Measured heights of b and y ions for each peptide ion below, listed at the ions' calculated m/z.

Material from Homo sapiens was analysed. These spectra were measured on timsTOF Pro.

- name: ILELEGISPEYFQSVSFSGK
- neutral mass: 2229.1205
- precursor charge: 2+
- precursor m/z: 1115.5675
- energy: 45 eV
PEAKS
525.267: 100.0 (y5)
768.450: 87.8 (b7)
952.535: 74.5 (b9)
598.345: 62.2 (b5)
1391.709: 30.0 (b12)
655.366: 12.2 (b6)
//

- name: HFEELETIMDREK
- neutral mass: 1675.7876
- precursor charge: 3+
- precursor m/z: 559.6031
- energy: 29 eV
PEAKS
543.220: 100.0 (b4)
678.324: 76.5 (y5)
791.408: 67.9 (y6)
656.304: 63.8 (b5)
547.283: 54.8 (y4)
443.701: 52.6 (b7 2+)
785.346: 37.3 (b6)
285.135: 35.1 (b2)
446.731: 34.0 (y7 2+)
567.795: 30.2 (y9 2+)
414.177: 26.9 (b3)
696.837: 25.8 (y11 2+)
999.478: 25.4 (b8)
511.253: 25.0 (y8 2+)
432.257: 24.6 (y3)
892.456: 24.6 (y7)
770.372: 23.9 (y12 2+)
886.394: 19.0 (b7)
1021.498: 15.3 (y8)
//

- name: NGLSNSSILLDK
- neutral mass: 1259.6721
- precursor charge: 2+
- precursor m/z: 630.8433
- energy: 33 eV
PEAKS
488.308: 100.0 (y4)
375.224: 78.9 (y3)
976.531: 67.1 (y9)
285.156: 64.4 (b3)
688.424: 51.2 (y6)
889.499: 47.1 (y8)
262.140: 40.1 (y2)
486.231: 35.3 (b5)
601.392: 33.2 (y5)
775.456: 30.4 (y7)
573.263: 17.7 (b6)
372.188: 14.5 (b4)
1089.615: 6.9 (y10)
886.463: 3.8 (b9)
//

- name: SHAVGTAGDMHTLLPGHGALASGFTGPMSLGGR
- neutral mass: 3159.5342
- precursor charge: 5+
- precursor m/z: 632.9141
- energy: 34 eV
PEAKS
532.733: 100.0 (b11 2+)
296.135: 94.6 (b3)
489.278: 90.4 (y5)
402.246: 89.8 (y4)
774.393: 82.0 (y8)
870.418: 77.2 (b18 2+)
620.318: 61.7 (y6)
359.189: 60.5 (y7 2+)
395.204: 60.5 (b4)
225.098: 54.5 (b2)
717.371: 53.9 (y7)
289.162: 51.5 (y3)
997.997: 46.7 (b21 2+)
744.867: 43.1 (b15 2+)
875.440: 41.9 (y9)
696.340: 39.5 (b14 2+)
962.478: 39.5 (b20 2+)
796.358: 38.3 (b9)
927.399: 37.1 (b10)
583.256: 34.1 (b12 2+)
681.331: 33.5 (b8)
1278.590: 16.8 (b13)
553.273: 16.2 (b6)
//

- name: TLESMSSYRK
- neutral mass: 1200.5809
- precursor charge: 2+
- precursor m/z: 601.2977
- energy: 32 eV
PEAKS
1055.483: 100.0 (b9)
553.309: 93.0 (y4)
858.414: 86.0 (y7)
987.456: 79.0 (y8)
466.277: 50.9 (y3)
640.341: 22.8 (y5)
//

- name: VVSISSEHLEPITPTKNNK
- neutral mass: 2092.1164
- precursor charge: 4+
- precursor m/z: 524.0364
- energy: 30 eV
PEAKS
351.201: 100.0 (y6 2+)
701.394: 76.8 (y6)
604.341: 42.7 (y5)
904.481: 25.0 (y16 2+)
261.156: 23.7 (y2)
375.199: 21.7 (y3)
506.793: 21.0 (y9 2+)
802.442: 17.9 (y7)
696.386: 17.0 (y12 2+)
839.426: 15.9 (b8)
199.144: 15.3 (b2)
401.725: 14.8 (y7 2+)
847.939: 14.4 (y15 2+)
252.150: 13.3 (y4 2+)
503.294: 13.3 (y4)
1254.705: 12.6 (y11)
804.423: 11.5 (y14 2+)
1012.579: 9.5 (y9)
1141.621: 9.3 (y10)
486.292: 2.9 (b5)
//

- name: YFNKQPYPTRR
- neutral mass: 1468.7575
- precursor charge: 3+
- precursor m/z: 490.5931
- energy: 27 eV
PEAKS
523.299: 100.0 (y8 2+)
459.251: 75.6 (y7 2+)
553.277: 69.0 (b4)
653.854: 66.1 (y10 2+)
580.320: 62.5 (y9 2+)
311.139: 61.9 (b2)
917.495: 61.9 (y7)
395.222: 56.5 (y6 2+)
529.320: 40.5 (y4)
265.164: 38.1 (y4 2+)
681.336: 27.4 (b5)
425.182: 25.0 (b3)
789.437: 24.4 (y6)
692.384: 22.0 (y5)
778.388: 16.7 (b6)
//